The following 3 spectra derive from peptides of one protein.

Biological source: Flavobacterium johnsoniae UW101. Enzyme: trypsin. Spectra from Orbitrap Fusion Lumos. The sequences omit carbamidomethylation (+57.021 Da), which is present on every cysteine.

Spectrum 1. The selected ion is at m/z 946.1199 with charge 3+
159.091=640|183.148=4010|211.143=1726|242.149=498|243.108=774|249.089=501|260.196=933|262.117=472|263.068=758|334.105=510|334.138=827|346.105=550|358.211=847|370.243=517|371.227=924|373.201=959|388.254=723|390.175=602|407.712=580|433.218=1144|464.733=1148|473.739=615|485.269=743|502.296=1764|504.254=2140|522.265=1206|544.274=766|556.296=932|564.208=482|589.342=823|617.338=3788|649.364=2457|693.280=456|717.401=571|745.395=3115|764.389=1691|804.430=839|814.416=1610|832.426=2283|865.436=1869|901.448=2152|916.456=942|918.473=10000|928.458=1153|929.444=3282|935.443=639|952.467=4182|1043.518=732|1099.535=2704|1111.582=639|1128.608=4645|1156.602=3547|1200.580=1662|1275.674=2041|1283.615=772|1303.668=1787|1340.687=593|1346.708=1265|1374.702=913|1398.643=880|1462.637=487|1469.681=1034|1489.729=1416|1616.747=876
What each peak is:
| m/z | ion |
|---|---|
| 183.148 | internal-PI-CO |
| 211.143 | internal-PI |
| 242.149 | internal-LQ |
| 243.108 | internal-NQ |
| 249.089 | internal-M[+15.9949]T |
| 260.196 | y2 |
| 262.117 | internal-FN |
| 263.068 | internal-DM[+15.9949] |
| 334.105 | internal-ADM[+15.9949] |
| 334.138 | internal-FAD |
| 358.211 | internal-PIF |
| 370.243 | y3-H2O |
| 371.227 | y3-NH3 |
| 373.201 | b6++ |
| 388.254 | y3 |
| 390.175 | internal-FNQ |
| 407.712 | b7-H2O++ |
| 433.218 | b3 |
| 464.733 | b8-H2O++ |
| 473.739 | b8++ |
| 485.269 | y4-NH3 |
| 502.296 | y4 |
| 504.254 | b4 |
| 522.265 | b9++ |
| 544.274 | internal-PIFAD |
| 589.342 | a5 |
| 617.338 | b5 |
| 649.364 | y5 |
| 717.401 | a6 |
| 745.395 | b6 |
| 764.389 | y6 |
| 804.430 | a7 |
| 814.416 | b7-H2O |
| 832.426 | b7 |
| 865.436 | y7 |
| 928.458 | b8-H2O |
| 929.444 | b8-NH3 |
| 935.443 | y8-NH3 |
| 952.467 | y8 |
| 1043.518 | b9 |
| 1099.535 | y9 |
| 1128.608 | a10 |
| 1156.602 | b10 |
| 1200.580 | y10 |
| 1275.674 | a11 |
| 1283.615 | y11-CH4SO |
| 1303.668 | b11 |
| 1346.708 | a12 |
| 1374.702 | b12 |
| 1398.643 | y12-CH4SO |
| 1462.637 | y12 |
| 1469.681 | y13-CH4SO |
| 1489.729 | b13 |
| 1616.747 | y14-CH4SO |
Proposed peptide: RFEALQSNPIFADM[+15.9949]TFSTDFNQLK, probability 99%

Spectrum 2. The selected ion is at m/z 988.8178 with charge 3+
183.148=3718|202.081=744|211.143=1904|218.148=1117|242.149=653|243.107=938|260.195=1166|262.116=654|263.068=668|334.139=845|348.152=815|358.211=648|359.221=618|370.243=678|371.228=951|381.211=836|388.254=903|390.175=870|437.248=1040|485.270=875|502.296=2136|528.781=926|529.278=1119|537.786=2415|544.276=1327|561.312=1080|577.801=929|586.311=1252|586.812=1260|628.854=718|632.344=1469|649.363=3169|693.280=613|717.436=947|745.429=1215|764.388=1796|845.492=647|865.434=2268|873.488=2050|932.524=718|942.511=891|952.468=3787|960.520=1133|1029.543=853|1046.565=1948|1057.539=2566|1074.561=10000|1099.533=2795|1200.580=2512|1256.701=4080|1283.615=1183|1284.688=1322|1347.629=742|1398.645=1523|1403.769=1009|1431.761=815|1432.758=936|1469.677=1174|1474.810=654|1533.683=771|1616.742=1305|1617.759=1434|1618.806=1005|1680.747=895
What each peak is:
| m/z | ion |
|---|---|
| 183.148 | internal-PI-CO |
| 202.081 | internal-SN |
| 211.143 | internal-PI |
| 242.149 | internal-LQ |
| 243.107 | internal-NQ |
| 260.195 | y2 |
| 262.116 | internal-FN |
| 263.068 | internal-DM[+15.9949] |
| 334.139 | internal-FAD |
| 348.152 | internal-FEA |
| 358.211 | internal-PIF |
| 370.243 | y3-H2O |
| 371.228 | y3-NH3 |
| 388.254 | y3 |
| 390.175 | internal-FNQ |
| 437.248 | b7++ |
| 485.270 | y4-NH3 |
| 502.296 | y4 |
| 528.781 | b9-H2O++ |
| 529.278 | b9-NH3++ |
| 537.786 | b9++ |
| 544.276 | internal-PIFAD |
| 561.312 | b4 |
| 577.801 | b10-NH3++ |
| 586.311 | b10++ |
| 586.812 | b10++ 13C |
| 632.344 | b5 |
| 649.363 | y5 |
| 717.436 | a6 |
| 745.429 | b6 |
| 764.388 | y6 |
| 845.492 | a7 |
| 865.434 | y7 |
| 873.488 | b7 |
| 932.524 | a8 |
| 942.511 | b8-H2O |
| 952.468 | y8 |
| 960.520 | b8 |
| 1046.565 | a9 |
| 1057.539 | b9-NH3 |
| 1074.561 | b9 |
| 1099.533 | y9 |
| 1200.580 | y10 |
| 1256.701 | a11 |
| 1283.615 | y11-CH4SO |
| 1284.688 | b11 |
| 1347.629 | y11 |
| 1398.645 | y12-CH4SO |
| 1403.769 | a12 |
| 1431.761 | b12 |
| 1432.758 | b12 13C |
| 1469.677 | y13-CH4SO |
| 1533.683 | y13 |
| 1616.742 | y14-CH4SO |
| 1617.759 | y14-CH4SO 13C |
| 1680.747 | y14 |
Proposed peptide: KRFEALQSNPIFADM[+15.9949]TFSTDFNQLK, probability 99%

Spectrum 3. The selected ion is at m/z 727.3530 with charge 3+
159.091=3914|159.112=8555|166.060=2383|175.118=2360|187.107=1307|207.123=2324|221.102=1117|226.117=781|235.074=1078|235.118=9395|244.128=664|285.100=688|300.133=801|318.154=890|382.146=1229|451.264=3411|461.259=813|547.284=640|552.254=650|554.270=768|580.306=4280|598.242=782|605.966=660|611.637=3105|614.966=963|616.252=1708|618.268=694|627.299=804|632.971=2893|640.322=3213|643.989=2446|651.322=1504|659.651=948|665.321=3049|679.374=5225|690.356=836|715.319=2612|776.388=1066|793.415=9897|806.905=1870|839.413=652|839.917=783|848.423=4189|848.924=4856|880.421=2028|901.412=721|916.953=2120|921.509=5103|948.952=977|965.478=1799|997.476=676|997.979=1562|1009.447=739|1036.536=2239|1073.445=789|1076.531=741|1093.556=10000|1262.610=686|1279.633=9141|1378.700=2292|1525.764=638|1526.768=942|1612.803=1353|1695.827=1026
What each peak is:
| m/z | ion |
|---|---|
| 159.091 | immonium W |
| 159.112 | a2 |
| 175.118 | y1 |
| 187.107 | b2 |
| 207.123 | internal-PH-CO |
| 235.074 | internal-M[+15.9949]S |
| 235.118 | internal-PH |
| 244.128 | internal-DK |
| 285.100 | internal-HM[+15.9949] |
| 451.264 | y3 |
| 461.259 | y7++ |
| 547.284 | y9++ |
| 580.306 | y4 |
| 616.252 | internal-PHM[+15.9949]SF |
| 632.971 | y15+++ |
| 640.322 | y10++ |
| 665.321 | y16+++ |
| 679.374 | y5 |
| 715.319 | internal-PHM[+15.9949]SFV |
| 776.388 | y6-NH3 |
| 793.415 | y6 |
| 806.905 | y13++ |
| 848.423 | y14-CH4SO++ |
| 848.924 | y14-CH4SO++ 13C |
| 880.421 | y14++ |
| 901.412 | b8 |
| 916.953 | y15-CH4SO++ |
| 921.509 | y7 |
| 948.952 | y15++ |
| 965.478 | y16-CH4SO++ |
| 997.476 | y16++ |
| 997.979 | y16++ 13C |
| 1036.536 | y8 |
| 1076.531 | y9-NH3 |
| 1093.556 | y9 |
| 1262.610 | y10-NH3 |
| 1279.633 | y10 |
| 1378.700 | y11 |
| 1525.764 | y12 |
| 1526.768 | y12 13C |
| 1612.803 | y13 |
Proposed peptide: SVPHM[+15.9949]SFVWGDKNVEYLR, probability 99%

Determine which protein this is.
Probable malate:quinone oxidoreductase (mqo, A5FGX2).

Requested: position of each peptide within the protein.
SVPHMSFVWGDKNVEYLR (115-132), KRFEALQSNPIFADMTFSTDFNQLK (133-157), RFEALQSNPIFADMTFSTDFNQLK (134-157).

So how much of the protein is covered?
43 out of 497 residues (9%).